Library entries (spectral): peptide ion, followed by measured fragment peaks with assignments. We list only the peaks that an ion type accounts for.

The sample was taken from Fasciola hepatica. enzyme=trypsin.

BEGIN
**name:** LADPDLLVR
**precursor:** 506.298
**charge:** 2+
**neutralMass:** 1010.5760
[157.133, 21] "a2+"
[175.117, 10] "y1+"
[185.125, 9] "b2+"
[300.153, 37] "b3+"
[387.276, 8] "y3+"
[500.355, 31] "y4+"
[615.386, 10] "y5+"
[712.444, 100] "y6+"
[738.401, 8] "b7+"
[827.465, 67] "y7+"
[898.511, 30] "y8+"
[1011.579, 46] "precursor+"
END
Confidence: 99%

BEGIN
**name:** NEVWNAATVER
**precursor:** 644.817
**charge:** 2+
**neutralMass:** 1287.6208
[216.100, 15] "a2+"
[226.081, 6] "b2-H2O+"
[244.089, 25] "b2+"
[315.168, 7] "a3+"
[325.148, 7] "b3-H2O+"
[326.132, 5] "b3-NH3+"
[403.228, 8] "y3+"
[504.279, 9] "y4+"
[529.242, 15] "b4+"
[575.313, 31] "y5+"
[635.818, 6] "precursor-H2O++"
[636.301, 9] "precursor-NH3++"
[714.317, 6] "b6+"
[760.394, 38] "y7+"
[946.477, 100] "y8+"
[967.477, 6] "b9-H2O+"
[1045.543, 46] "y9+"
END
Confidence: 99%

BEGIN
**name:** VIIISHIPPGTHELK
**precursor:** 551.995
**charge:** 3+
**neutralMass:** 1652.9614
[185.165, 39] "a2+"
[213.161, 25] "b2+"
[481.278, 8] "y13+++"
[684.374, 14] "y6+"
[781.424, 39] "y7+"
[860.475, 11] "y8-H2O+"
[878.472, 36] "y8+"
[991.560, 20] "y9+"
[1328.722, 34] "y12+"
[1441.813, 100] "y13+"
[1554.894, 17] "y14+"
END
Confidence: 99%

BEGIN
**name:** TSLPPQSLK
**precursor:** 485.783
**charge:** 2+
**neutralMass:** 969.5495
[161.092, 38] "a2+"
[189.089, 25] "b2+"
[284.157, 63] "b3-H2O+"
[391.747, 41] "y7++"
[572.347, 44] "y5+"
[669.384, 50] "y6+"
[782.474, 100] "y7+"
[869.515, 50] "y8+"
END
Confidence: 99%

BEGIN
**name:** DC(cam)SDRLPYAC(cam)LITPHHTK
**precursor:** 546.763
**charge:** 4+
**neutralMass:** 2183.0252
[235.117, 15] "internal PH"
[248.069, 12] "a2+"
[248.157, 10] "y2+"
[276.067, 36] "b2+"
[385.222, 40] "y3+"
[504.261, 12] "y4-H2O+"
[522.274, 21] "y4+"
[601.326, 27] "y5-H2O+"
[619.328, 17] "y5+"
[634.214, 20] "b5+"
[702.371, 11] "y6-H2O+"
[719.377, 17] "y12++"
[720.375, 93] "y6+"
[747.300, 30] "b6+"
[815.441, 13] "y7-H2O+"
[833.465, 15] "y7+"
[844.374, 19] "b7+"
[946.560, 12] "y8+"
[1078.449, 14] "b9+"
[1106.571, 23] "y9+"
[1177.627, 30] "y10+"
[1437.716, 34] "y12+"
[1908.965, 100] "y16+"
END
Confidence: 99%